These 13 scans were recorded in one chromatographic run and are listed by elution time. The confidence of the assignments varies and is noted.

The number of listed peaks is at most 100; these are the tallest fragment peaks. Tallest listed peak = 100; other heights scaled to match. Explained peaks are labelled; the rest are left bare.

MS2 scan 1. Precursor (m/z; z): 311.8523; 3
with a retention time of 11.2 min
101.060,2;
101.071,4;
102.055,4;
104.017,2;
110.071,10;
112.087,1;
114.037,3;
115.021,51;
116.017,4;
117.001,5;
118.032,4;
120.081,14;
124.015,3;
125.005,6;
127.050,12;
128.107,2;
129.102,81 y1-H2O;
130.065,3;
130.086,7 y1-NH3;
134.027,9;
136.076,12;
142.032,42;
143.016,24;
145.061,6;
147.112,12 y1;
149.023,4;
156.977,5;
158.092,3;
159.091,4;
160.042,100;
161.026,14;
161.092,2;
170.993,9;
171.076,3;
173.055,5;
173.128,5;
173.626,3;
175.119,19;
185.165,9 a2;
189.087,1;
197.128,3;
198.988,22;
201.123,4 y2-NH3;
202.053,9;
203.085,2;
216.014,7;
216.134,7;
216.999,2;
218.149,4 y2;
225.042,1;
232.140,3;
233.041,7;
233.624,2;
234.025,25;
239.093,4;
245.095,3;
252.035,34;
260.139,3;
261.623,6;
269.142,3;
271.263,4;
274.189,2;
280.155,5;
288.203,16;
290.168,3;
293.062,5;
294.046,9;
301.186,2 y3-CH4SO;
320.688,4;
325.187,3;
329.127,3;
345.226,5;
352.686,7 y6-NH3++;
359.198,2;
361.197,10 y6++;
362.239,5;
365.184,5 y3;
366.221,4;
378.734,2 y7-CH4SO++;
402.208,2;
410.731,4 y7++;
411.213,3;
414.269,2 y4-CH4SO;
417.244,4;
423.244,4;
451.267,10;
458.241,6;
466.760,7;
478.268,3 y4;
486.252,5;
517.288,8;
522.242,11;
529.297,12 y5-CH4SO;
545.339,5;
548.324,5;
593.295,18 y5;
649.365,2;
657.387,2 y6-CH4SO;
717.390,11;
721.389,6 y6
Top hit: IVKDIM[Oxidation]AK
Certainty: weak, 55%
Could also be: IVKDLMSK [very weak, 35%]
The fragments do not clearly separate these candidates.

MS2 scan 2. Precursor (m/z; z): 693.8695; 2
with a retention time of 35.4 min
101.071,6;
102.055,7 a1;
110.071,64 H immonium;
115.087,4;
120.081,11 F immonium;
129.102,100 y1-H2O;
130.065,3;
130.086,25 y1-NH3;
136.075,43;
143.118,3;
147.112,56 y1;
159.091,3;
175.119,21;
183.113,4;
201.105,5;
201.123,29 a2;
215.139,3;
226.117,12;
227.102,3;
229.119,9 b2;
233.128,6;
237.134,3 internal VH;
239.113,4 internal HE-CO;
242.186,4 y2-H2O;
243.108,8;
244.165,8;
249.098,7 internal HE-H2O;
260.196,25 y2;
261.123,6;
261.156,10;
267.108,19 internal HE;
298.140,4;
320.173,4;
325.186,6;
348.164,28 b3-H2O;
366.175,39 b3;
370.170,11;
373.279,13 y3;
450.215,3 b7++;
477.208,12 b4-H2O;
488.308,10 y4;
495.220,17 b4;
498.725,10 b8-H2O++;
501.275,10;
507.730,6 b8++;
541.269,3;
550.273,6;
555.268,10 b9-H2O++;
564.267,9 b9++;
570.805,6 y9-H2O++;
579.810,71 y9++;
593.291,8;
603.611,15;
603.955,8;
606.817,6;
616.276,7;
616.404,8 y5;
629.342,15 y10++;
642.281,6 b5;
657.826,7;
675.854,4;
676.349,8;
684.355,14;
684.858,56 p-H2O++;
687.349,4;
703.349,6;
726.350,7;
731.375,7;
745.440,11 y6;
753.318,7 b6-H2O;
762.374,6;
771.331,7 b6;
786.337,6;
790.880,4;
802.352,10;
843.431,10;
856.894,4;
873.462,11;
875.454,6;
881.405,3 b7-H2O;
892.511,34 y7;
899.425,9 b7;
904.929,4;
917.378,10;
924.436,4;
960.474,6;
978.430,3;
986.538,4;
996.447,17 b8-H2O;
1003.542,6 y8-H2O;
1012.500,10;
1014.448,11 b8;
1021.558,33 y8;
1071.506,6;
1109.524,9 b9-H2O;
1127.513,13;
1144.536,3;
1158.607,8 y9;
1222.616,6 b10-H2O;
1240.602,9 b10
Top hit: EVHEFEKDILK
Certainty: very strong, 99%
Mods: none
Source protein: Cilia- and flagella-associated protein 263 (CFAP263, Q9H0I3)

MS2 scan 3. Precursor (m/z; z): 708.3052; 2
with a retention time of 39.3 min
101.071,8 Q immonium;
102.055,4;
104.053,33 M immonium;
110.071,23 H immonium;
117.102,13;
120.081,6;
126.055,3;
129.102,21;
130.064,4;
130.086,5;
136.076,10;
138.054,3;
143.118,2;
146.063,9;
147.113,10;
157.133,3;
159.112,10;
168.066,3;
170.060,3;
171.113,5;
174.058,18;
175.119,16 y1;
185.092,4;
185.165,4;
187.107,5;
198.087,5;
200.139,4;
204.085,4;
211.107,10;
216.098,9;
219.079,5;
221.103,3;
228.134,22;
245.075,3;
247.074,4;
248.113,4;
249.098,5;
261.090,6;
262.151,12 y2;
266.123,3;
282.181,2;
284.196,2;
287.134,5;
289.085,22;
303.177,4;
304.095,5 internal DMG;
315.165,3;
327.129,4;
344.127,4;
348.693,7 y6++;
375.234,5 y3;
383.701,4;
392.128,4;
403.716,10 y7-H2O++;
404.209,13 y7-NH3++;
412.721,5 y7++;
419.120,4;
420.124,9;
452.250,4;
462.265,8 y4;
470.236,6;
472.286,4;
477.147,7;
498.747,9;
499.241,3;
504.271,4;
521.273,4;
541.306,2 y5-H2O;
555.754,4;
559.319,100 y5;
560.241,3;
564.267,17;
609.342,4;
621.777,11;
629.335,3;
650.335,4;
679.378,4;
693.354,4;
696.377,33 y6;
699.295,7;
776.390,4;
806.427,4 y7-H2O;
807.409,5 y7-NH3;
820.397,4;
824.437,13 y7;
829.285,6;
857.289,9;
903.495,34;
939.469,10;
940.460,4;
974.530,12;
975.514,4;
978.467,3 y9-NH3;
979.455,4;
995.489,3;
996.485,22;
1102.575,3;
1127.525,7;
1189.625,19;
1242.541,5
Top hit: [Carbamyl]-MDMGNQHPSISR
Certainty: strong, 90%
Mods: carbamylation on the N-terminus
Source protein: BAG family molecular chaperone regulator 5 (BAG5, Q9UL15)

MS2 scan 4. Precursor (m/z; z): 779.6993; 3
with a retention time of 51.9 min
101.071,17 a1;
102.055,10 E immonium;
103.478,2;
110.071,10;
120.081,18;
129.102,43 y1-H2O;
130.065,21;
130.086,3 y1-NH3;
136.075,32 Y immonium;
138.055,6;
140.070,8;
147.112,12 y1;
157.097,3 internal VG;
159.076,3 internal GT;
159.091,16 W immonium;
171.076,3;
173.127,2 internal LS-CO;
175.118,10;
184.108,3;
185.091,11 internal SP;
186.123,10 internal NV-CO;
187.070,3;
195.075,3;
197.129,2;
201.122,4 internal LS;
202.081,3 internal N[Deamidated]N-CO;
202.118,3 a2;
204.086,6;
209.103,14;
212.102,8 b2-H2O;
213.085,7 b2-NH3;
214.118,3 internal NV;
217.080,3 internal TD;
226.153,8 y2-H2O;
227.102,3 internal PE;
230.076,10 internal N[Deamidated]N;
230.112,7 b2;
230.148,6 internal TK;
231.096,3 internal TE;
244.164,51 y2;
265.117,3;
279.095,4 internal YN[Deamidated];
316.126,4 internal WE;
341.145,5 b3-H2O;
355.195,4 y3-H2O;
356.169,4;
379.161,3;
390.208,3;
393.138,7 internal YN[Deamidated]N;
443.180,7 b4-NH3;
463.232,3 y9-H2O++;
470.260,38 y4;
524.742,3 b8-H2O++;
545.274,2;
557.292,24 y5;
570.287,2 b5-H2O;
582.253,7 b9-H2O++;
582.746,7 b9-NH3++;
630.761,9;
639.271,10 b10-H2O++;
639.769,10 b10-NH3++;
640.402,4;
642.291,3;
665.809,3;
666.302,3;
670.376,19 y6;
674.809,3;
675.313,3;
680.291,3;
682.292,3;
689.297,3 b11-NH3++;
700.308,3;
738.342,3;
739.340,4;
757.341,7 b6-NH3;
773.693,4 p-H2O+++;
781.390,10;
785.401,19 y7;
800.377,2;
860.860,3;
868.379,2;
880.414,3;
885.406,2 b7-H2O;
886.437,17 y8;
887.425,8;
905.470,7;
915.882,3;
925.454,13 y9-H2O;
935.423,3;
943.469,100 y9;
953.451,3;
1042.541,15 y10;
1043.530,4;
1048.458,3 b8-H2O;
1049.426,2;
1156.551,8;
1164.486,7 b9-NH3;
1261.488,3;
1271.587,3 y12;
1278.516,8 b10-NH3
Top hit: QTETKWEYN[Deamidated]NVGTDLSPEPK
Certainty: moderate, 70%
Could also be: QTETKWEYNN[Deamidated]VGTDLSPEPK [very weak, 30%]
Positional isomers that this scan does not fully resolve.

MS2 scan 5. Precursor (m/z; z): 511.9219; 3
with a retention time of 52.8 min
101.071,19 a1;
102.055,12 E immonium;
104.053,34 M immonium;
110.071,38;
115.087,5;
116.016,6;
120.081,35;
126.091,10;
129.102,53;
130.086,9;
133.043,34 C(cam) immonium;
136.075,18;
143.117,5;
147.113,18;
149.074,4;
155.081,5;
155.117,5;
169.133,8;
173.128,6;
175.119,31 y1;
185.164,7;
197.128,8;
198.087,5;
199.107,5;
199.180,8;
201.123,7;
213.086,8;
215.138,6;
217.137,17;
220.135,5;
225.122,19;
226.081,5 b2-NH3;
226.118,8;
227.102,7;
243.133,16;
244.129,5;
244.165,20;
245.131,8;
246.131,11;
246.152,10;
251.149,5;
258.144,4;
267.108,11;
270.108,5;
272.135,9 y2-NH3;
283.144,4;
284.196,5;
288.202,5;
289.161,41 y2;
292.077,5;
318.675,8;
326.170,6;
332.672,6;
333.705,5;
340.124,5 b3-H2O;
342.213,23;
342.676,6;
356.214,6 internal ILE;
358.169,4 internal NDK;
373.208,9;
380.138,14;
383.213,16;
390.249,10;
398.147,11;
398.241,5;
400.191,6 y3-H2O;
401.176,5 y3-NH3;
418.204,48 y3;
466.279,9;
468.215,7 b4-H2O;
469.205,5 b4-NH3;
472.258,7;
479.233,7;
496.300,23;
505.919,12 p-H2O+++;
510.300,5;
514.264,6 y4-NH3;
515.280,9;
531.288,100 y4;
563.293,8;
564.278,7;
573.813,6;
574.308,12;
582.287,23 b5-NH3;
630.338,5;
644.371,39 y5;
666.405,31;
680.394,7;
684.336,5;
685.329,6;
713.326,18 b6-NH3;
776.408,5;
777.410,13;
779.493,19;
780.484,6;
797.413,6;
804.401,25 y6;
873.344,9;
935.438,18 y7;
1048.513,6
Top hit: QNDKIMC[Carbamidomethyl]ILENR
Certainty: very strong, 99%
Mods: carbamidomethylation on C7
Source protein: RIB43A-like with coiled-coils protein 2 (RIBC2, Q9H4K1)

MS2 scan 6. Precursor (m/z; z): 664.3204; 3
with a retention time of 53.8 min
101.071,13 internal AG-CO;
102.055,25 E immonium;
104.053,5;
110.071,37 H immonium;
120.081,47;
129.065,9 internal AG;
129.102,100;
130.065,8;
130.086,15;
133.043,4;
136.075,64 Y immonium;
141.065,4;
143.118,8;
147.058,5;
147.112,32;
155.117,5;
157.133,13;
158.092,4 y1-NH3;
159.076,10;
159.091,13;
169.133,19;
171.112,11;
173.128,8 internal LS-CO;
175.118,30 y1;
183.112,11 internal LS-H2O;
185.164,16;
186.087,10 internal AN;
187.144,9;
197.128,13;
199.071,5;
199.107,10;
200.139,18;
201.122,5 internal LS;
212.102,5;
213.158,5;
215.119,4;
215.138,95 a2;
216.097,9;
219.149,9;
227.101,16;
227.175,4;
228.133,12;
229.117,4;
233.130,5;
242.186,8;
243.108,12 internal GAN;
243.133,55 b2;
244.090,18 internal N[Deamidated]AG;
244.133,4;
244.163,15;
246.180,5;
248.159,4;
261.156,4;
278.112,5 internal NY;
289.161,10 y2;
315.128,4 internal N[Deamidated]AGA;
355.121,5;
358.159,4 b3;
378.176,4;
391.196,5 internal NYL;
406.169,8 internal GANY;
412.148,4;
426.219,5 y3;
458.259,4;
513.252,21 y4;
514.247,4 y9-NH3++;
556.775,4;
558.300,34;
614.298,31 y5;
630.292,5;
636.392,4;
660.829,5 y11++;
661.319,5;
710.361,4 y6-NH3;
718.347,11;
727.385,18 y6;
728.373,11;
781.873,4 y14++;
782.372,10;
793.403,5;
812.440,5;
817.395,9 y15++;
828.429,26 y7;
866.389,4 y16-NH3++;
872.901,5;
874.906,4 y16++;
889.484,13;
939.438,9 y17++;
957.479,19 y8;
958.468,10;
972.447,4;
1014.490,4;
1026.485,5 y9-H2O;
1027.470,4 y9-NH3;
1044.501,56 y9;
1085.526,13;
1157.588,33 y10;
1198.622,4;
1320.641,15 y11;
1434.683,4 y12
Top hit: IEN[Deamidated]AGANYLSETLTSHNR
Certainty: strong, 95%
Mods: deamidation on N3
Source protein: Leucine-rich repeat-containing protein 34 (LRRC34, Q8IZ02)

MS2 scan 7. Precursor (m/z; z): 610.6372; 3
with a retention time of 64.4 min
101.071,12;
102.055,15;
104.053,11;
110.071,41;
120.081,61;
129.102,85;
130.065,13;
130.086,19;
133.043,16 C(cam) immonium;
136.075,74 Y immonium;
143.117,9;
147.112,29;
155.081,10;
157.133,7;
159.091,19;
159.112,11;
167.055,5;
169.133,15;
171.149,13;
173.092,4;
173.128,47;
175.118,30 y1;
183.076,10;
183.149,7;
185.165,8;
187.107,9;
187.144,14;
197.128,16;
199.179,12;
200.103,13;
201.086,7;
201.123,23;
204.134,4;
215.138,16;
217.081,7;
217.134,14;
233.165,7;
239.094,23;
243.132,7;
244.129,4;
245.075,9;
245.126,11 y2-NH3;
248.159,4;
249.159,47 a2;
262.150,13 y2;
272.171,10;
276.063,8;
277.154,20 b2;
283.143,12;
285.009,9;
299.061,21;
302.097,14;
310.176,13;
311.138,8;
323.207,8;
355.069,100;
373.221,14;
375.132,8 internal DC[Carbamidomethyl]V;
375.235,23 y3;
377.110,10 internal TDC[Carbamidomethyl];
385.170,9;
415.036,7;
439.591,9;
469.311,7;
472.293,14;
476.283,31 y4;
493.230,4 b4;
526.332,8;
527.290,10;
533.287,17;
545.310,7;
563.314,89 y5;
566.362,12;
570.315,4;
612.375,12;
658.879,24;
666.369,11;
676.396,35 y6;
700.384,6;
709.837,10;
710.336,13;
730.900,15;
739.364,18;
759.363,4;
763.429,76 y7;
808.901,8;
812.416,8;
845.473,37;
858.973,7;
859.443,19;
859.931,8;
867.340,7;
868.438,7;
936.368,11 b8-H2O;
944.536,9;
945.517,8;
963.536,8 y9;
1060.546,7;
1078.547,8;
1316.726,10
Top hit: YITDC[Carbamidomethyl]VDSLSLSTLSR
Certainty: very strong, 99%
Mods: carbamidomethylation on C5
Source protein: Zinc finger MYND domain-containing protein 10 (ZMYND10, O75800)

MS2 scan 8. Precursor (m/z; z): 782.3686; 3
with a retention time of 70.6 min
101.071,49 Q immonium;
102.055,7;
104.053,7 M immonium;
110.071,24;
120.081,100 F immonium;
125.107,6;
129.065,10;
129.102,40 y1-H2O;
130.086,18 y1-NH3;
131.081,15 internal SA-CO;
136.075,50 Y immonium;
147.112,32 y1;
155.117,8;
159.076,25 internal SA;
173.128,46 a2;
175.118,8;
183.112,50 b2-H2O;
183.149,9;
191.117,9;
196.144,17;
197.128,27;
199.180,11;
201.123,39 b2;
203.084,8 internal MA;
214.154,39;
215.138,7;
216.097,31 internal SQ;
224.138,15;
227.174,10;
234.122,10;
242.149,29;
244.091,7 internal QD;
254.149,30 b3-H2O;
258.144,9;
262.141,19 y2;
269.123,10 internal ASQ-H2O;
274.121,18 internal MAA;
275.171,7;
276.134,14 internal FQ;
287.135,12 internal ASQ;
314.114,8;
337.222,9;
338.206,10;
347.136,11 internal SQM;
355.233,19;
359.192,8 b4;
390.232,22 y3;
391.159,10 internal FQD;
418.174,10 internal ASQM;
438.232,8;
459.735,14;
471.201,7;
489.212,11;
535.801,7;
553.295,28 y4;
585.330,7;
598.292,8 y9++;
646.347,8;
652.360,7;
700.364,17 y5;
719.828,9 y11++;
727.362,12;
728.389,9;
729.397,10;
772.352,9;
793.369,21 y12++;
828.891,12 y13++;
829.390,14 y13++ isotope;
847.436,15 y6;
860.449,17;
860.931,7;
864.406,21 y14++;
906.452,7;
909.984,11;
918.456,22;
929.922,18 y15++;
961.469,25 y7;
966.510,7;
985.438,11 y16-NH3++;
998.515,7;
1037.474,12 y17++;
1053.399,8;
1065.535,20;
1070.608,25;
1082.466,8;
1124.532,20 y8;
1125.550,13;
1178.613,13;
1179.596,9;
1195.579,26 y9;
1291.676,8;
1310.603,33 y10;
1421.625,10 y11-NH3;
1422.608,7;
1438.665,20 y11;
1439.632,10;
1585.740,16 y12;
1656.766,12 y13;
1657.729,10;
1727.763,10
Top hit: LSASQMAAFQDAYNFFYKDK
Certainty: very strong, 99%
Mods: none
Source protein: EF-hand calcium-binding domain-containing protein 3 (EFCAB3, Q8N7B9)

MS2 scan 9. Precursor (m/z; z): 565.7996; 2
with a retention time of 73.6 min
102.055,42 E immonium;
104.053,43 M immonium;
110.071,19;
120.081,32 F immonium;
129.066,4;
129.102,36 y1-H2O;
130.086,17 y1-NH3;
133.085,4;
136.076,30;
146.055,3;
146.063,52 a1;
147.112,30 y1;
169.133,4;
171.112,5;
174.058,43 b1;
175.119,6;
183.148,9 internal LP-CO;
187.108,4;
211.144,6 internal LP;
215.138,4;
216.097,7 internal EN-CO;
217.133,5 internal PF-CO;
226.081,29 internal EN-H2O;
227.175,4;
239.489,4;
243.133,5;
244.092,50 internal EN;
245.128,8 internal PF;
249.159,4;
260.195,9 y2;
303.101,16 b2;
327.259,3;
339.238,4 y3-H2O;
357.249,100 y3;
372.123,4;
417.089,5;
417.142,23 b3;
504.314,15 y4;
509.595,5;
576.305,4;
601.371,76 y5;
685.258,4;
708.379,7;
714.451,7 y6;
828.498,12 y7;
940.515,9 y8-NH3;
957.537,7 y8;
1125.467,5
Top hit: [Acetyl]-MENLPFPLK
Certainty: very strong, 99%
Mods: acetylation on the N-terminus

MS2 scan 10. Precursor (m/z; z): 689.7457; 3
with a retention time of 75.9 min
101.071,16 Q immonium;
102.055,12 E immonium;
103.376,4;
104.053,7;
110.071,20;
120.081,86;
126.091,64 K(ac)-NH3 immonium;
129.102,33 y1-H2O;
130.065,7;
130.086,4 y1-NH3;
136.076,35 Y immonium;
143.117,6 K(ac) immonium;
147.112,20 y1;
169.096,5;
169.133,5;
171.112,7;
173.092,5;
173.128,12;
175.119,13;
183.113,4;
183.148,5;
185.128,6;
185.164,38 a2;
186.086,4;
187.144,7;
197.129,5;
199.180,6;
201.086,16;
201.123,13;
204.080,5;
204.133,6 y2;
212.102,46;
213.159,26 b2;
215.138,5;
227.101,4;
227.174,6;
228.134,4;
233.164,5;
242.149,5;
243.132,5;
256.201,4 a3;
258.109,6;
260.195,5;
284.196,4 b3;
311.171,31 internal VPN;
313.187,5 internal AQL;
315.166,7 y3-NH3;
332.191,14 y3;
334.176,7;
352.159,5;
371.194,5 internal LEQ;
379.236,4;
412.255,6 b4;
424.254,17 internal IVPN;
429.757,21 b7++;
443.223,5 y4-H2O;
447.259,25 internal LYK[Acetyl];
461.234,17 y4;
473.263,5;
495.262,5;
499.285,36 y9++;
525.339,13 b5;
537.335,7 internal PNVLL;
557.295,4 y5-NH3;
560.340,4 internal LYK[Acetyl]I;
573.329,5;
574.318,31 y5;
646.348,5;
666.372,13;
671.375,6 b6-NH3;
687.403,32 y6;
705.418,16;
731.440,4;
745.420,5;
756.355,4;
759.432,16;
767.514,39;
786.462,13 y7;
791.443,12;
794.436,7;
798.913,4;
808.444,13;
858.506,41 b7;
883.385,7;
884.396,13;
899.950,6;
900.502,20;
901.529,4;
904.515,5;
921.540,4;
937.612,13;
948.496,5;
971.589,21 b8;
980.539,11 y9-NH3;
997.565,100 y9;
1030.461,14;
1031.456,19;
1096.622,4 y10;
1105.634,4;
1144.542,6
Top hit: LVAQLYK[Acetyl]IVPNVLLEQGK
Certainty: very strong, 99%
Mods: acetylation on K7
Source protein: Citrate synthase, mitochondrial (CS, O75390)

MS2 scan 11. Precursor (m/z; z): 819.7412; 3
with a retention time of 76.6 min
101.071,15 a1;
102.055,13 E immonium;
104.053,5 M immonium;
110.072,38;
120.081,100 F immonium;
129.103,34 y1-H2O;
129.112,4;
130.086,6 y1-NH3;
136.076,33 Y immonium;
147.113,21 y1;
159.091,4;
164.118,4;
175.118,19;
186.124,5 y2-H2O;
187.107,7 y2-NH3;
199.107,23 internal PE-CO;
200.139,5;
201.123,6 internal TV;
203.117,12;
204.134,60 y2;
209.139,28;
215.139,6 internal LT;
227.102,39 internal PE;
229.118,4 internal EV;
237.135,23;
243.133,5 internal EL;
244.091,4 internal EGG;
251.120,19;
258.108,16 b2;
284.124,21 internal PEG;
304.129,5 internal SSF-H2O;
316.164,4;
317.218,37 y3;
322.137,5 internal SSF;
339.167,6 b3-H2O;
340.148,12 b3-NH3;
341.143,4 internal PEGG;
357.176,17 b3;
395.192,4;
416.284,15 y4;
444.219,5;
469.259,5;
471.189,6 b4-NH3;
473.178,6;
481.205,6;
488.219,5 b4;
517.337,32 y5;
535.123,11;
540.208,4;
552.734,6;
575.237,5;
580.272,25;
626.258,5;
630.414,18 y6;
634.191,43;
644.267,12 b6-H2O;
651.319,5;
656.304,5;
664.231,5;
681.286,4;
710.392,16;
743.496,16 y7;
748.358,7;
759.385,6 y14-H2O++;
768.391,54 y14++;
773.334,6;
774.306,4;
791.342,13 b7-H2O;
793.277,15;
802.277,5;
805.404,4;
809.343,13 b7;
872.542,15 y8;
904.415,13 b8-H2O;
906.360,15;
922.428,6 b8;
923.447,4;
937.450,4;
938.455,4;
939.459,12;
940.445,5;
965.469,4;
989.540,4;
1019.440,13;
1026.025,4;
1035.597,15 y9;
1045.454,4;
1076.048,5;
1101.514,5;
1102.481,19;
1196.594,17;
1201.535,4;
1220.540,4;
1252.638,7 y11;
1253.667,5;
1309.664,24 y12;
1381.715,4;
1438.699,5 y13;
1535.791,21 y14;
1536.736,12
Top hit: QEVMSSFLPEGGC[Carbamidomethyl]YELLTVIGK
Certainty: very strong, 99%
Mods: carbamidomethylation on C13
Source protein: STE20-related kinase adapter protein alpha (STRADA, Q7RTN6)

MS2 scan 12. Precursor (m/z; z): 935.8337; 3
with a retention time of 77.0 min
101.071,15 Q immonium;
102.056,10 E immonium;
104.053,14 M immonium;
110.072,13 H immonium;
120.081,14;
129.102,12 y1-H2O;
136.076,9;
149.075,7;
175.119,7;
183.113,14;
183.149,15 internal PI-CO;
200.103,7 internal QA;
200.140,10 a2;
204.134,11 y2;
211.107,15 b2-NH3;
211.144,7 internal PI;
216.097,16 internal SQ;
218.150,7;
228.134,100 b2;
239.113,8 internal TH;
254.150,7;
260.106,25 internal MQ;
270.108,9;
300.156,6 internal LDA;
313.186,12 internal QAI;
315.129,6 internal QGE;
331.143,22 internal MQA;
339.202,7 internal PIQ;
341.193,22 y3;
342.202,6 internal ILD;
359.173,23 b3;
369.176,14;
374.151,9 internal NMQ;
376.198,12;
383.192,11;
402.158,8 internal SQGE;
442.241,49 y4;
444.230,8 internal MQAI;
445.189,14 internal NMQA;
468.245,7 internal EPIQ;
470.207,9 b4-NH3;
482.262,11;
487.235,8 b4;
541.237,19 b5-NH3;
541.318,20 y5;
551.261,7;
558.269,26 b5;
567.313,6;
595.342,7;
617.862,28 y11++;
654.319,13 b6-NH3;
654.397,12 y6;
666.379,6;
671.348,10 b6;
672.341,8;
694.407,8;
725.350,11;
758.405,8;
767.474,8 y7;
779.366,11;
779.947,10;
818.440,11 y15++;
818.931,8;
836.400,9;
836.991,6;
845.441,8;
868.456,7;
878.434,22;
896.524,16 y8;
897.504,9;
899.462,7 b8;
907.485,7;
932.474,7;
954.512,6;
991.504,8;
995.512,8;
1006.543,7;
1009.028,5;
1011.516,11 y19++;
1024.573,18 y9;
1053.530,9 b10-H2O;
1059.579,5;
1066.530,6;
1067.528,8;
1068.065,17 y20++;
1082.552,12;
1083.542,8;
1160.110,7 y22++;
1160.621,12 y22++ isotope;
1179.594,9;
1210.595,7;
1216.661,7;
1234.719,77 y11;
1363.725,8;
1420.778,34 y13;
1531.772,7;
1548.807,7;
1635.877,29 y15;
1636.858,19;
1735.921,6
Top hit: LNMQAILDATVSQGEPIQELLVTHGK
Certainty: very strong, 99%
Mods: none
Source protein: Zinc finger MYND domain-containing protein 10 (ZMYND10, O75800)

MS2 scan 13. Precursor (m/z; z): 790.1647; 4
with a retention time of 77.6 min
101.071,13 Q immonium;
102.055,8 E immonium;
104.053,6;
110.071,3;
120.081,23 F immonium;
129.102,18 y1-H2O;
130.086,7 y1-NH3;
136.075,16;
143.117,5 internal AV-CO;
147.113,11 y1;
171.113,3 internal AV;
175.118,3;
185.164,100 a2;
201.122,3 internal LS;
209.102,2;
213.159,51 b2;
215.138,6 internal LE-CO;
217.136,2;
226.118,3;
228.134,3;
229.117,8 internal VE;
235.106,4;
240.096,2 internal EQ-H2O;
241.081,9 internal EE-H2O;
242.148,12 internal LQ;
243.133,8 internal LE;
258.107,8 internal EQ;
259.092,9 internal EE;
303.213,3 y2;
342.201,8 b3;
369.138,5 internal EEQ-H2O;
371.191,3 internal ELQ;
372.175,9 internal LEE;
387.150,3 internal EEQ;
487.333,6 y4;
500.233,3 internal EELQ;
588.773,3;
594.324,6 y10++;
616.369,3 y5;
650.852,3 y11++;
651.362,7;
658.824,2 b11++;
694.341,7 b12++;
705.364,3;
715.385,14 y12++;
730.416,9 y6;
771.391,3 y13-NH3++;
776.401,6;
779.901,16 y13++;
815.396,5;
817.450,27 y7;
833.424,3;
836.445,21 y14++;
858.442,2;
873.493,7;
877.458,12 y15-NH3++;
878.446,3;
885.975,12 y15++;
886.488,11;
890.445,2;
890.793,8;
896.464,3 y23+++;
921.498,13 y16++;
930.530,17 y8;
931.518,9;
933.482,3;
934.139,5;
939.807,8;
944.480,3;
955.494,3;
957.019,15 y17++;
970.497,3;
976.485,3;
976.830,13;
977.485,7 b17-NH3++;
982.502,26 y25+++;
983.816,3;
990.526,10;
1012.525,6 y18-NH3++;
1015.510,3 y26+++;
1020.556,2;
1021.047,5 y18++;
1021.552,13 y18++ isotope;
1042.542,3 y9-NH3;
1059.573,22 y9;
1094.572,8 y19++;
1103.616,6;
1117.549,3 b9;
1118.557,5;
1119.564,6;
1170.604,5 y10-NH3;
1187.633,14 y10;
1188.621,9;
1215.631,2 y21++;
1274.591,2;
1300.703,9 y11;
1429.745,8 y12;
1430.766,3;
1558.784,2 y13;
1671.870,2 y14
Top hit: LVEEQENKFQAAVLEELQELSNEALRK
Certainty: very strong, 99%
Mods: none
Source protein: F-actin-capping protein subunit alpha-3 (CAPZA3, Q96KX2)

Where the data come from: The biological material was derived from Homo sapiens. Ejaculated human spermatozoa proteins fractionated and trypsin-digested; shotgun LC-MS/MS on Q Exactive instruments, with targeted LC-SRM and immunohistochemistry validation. Recorded for this sample: material: ejaculated spermatozoa. Cleavage enzyme: trypsin. The peptide ions were fragmented by HCD.